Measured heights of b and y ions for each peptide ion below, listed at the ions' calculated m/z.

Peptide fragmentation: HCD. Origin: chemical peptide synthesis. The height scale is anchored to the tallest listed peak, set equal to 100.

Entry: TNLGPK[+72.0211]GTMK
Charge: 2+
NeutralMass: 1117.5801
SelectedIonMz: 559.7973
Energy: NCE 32
MZ: [147.113, 216.098, 278.153, 329.182, 342.190, 367.199, 379.201, 386.203, 395.710, 421.224, 436.222, 452.252, 509.273, 636.339, 733.391, 740.394, 790.413, 841.441, 903.497, 1017.540]
I: [9, 100, 5, 11, 1, 12, 3, 3, 10, 1, 18, 11, 1, 4, 50, 1, 85, 1, 34, 2]
assignment: ["y1", "b2", "y2", "b3", "b6 2+", "y6 2+", "y3", "b4", "y7 2+", "b8 2+", "y4", "y8 2+", "y9 2+", "y5", "y6", "b7", "y7", "b8", "y8", "y9"]

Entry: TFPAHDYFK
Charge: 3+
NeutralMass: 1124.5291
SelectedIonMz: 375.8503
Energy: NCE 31
MZ: [147.113, 249.123, 294.181, 355.169, 390.687, 417.213, 439.214, 457.245, 512.748, 572.271, 709.330, 780.367, 877.420]
I: [36, 13, 9, 31, 15, 1, 100, 15, 8, 12, 33, 28, 3]
assignment: ["y1", "b2", "y2", "y5 2+", "y6 2+", "b4", "y7 2+", "y3", "y8 2+", "y4", "y5", "y6", "y7"]

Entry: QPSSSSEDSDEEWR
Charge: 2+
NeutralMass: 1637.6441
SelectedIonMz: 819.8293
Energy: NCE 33
MZ: [175.119, 226.119, 361.198, 490.241]
I: [100, 15, 42, 27]
assignment: ["y1", "b2", "y2", "y3"]

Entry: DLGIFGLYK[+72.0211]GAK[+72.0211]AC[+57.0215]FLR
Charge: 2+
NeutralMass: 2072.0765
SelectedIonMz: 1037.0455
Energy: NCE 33
MZ: [175.119, 229.118, 286.140, 288.203, 399.224, 540.292, 546.292, 603.314, 716.398, 994.514, 1638.820]
I: [79, 70, 52, 8, 23, 9, 100, 34, 13, 29, 15]
assignment: ["y1", "b2", "b3", "y2", "b4", "b9 2+", "b5", "b6", "b7", "y8", "b14"]

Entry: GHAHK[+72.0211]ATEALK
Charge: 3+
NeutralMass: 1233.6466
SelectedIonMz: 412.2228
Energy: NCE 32
MZ: [147.113, 195.088, 260.197, 266.125, 302.154, 337.672, 388.196, 403.184, 452.717, 485.272, 488.236, 520.790, 544.778, 561.324, 603.300, 632.361, 674.337, 832.477, 904.427, 969.536, 975.464]
I: [100, 40, 9, 24, 33, 18, 22, 33, 13, 14, 22, 2, 7, 23, 16, 14, 11, 9, 3, 1, 2]
assignment: ["y1", "b2", "y2", "b3", "b5 2+", "b6 2+", "b7 2+", "b4", "b8 2+", "y8 2+", "b9 2+", "y9 2+", "b10 2+", "y5", "b5", "y6", "b6", "y7", "b8", "y8", "b9"]

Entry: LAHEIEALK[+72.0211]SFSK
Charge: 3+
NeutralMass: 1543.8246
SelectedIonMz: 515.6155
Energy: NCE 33
MZ: [147.113, 185.128, 226.119, 234.145, 322.187, 334.684, 347.182, 381.213, 391.226, 451.230, 468.245, 564.314, 668.361, 693.357, 764.394, 781.445, 852.483, 877.478]
I: [64, 8, 7, 49, 21, 7, 5, 30, 9, 54, 91, 32, 100, 42, 67, 34, 19, 17]
assignment: ["y1", "b2", "b4 2+", "y2", "b3", "y5 2+", "b6 2+", "y3", "y6 2+", "b4", "y4", "b5", "y5", "b6", "b7", "y6", "y7", "b8"]

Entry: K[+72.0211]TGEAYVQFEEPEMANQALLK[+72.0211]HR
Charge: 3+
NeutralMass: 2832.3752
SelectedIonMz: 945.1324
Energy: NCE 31
MZ: [175.119, 180.100, 302.171, 312.178, 359.193, 361.671, 369.735, 405.253, 411.206, 469.283, 488.235, 512.294, 548.769, 559.272, 561.823, 625.378, 627.343, 722.336, 738.462, 740.390, 804.912, 809.499, 821.404, 869.433, 937.558, 942.967, 948.920, 949.463, 1006.997, 1051.601, 1056.531, 1096.531, 1122.638, 1138.062, 1173.581, 1225.573, 1253.678, 1266.613, 1354.616, 1382.721, 1479.774, 1580.712, 1608.816, 1737.859, 1884.927]
I: [66, 2, 78, 100, 62, 1, 3, 3, 9, 2, 41, 86, 1, 22, 11, 51, 12, 26, 49, 63, 13, 59, 24, 2, 19, 11, 1, 17, 11, 46, 2, 3, 32, 4, 3, 10, 23, 12, 2, 7, 67, 1, 12, 6, 7]
assignment: ["y1", "b3 2+", "b2", "y2", "b3", "b6 2+", "y5 2+", "y6 2+", "b7 2+", "y7 2+", "b4", "y3", "b9 2+", "b5", "y9 2+", "y4", "y10 2+", "b6", "y5", "y12 2+", "y13 2+", "y6", "b7", "y14 2+", "y7", "y15 2+", "b16 2+", "b8", "y16 2+", "y8", "y17 2+", "b9", "y9", "y18 2+", "y19 2+", "b10", "y10", "y21 2+", "b11", "y11", "y12", "b13", "y13", "y14", "y15"]